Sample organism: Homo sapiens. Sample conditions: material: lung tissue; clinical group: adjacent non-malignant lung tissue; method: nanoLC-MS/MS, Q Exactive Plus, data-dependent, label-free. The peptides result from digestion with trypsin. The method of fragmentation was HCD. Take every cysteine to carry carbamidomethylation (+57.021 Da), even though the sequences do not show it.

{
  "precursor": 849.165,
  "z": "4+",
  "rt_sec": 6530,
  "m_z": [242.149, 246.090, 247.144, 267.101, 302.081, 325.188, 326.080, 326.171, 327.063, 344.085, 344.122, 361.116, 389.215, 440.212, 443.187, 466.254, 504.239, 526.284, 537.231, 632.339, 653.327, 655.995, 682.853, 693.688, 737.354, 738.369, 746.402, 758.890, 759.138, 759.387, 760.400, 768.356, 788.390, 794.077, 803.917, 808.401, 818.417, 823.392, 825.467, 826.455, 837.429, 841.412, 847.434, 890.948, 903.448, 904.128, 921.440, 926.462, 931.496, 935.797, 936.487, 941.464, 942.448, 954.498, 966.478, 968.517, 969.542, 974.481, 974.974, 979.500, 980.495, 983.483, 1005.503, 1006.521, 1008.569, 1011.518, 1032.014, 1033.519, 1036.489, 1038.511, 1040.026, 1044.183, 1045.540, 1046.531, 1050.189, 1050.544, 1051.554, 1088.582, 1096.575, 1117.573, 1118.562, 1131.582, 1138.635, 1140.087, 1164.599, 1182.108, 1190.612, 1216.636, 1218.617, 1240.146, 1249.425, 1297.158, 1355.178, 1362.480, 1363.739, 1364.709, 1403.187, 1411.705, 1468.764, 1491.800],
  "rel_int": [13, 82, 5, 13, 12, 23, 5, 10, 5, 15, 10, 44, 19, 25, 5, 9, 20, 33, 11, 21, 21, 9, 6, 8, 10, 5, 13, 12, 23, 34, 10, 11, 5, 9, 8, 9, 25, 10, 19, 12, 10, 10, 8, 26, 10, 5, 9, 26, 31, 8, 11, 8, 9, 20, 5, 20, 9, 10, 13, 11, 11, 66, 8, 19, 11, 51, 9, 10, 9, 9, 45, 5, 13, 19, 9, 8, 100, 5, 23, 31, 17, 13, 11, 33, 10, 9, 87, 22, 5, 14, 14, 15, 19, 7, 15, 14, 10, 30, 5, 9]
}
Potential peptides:
* NMDPLNDNVTSLLNASSDKFVADLWKDVDR isolated at M+1 (confidence 0.85)
Modifications: none
Formula: C146H230N40O51S
Explained intensity: 62%
Cleavages seen: 24 of 29
Source protein: Myosin-11 (MYH11, P35749)
Position in protein: 595-624
Precursor neutral mass: 3392.631 Da (M+1 peak)
Order not fixed by the main ion series: N1-M2, P4-L5, K19-F20, V28-R30
Fragment annotation:
- 246.090: b2
- 247.144: internal-FV
- 325.188: internal-PLN
- 326.171: internal-DPL
- 344.085: b3-NH3
- 344.122: internal-NDN
- 361.116: b3
- 389.215: y3
- 440.212: internal-DPLN
- 443.187: internal-NDNV
- 466.254: y7²⁺
- 504.239: y4
- 632.339: y5
- 653.327: internal-PLNDNV
- 655.995: y17³⁺
- 693.688: y18³⁺
- 746.402: y12²⁺
- 758.890: y27⁴⁺
- 759.138: y27⁴⁺ isotope
- 759.387: y27⁴⁺ 2nd isotope
- 760.400: y20³⁺
- 794.077: y21³⁺
- 803.917: y13²⁺
- 818.417: y6
- 847.434: y14²⁺
- 890.948: y15²⁺
- 903.448: y24³⁺
- 926.462: y16²⁺
- 931.496: y7
- 941.464: y25³⁺
- 974.481: y17-H2O²⁺
- 974.974: y17-NH3²⁺
- 983.483: y17²⁺
- 1011.518: y27³⁺
- 1040.026: y18²⁺
- 1046.531: y8
- 1096.575: y19²⁺
- 1117.573: y9
- 1131.582: y20-NH3²⁺
- 1140.087: y20²⁺
- 1182.108: y21-NH3²⁺
- 1190.612: y21²⁺
- 1216.636: y10
- 1240.146: y22²⁺
- 1297.158: y23²⁺
- 1403.187: y25-NH3²⁺
- 1411.705: y25²⁺
- 1491.800: y12